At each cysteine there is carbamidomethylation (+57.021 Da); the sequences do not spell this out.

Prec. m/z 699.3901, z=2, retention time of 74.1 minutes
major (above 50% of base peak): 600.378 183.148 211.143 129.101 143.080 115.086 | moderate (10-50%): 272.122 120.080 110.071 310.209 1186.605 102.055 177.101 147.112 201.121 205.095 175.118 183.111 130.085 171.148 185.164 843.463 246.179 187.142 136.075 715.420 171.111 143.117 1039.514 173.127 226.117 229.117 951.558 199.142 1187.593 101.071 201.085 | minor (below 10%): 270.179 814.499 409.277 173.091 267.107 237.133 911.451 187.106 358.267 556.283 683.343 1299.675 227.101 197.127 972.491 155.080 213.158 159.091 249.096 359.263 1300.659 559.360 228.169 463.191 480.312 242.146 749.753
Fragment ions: 147.11 = y1, 246.18 = y2, 359.26 = y3, 715.42 = y6, 814.50 = y7, 951.56 = y8, 205.10 = b2, 683.34 = b6, 911.45 = b8, 1039.51 = b9, 129.10 = y1-H2O, 130.09 = y1-NH3, 228.17 = y2-H2O, 177.10 = a2, 101.07 = immonium Q, 102.06 = immonium E, 110.07 = immonium H, 120.08 = immonium F
First choice: GFLEHVDLQLVK
Conf.: high
Competing matches: nothing close
Modifications: none
Chemical formula: C65H104N16O18
Monoisotopic mass: 1396.7715 Da
Precursor error: -4.1 ppm
Explained intensity: 30%
Cleavages seen: 8 of 11
Source protein: Large ribosomal subunit protein bL25 (rplY, Q9K3T9)
Protein positions: 84-95

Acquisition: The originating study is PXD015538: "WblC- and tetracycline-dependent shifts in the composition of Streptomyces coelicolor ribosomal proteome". The biological material was derived from Streptomyces coelicolor A3(2). Conditions of this sample: strain: A3(2); material: 70S ribosome fraction; genotype: wblC deletion mutant; treatment: tetracycline; dose: 0.25 µg/ml; time: 2 h. Protease: trypsin. The peptide ions were fragmented by HCD; the mass spectrometer was Q Exactive.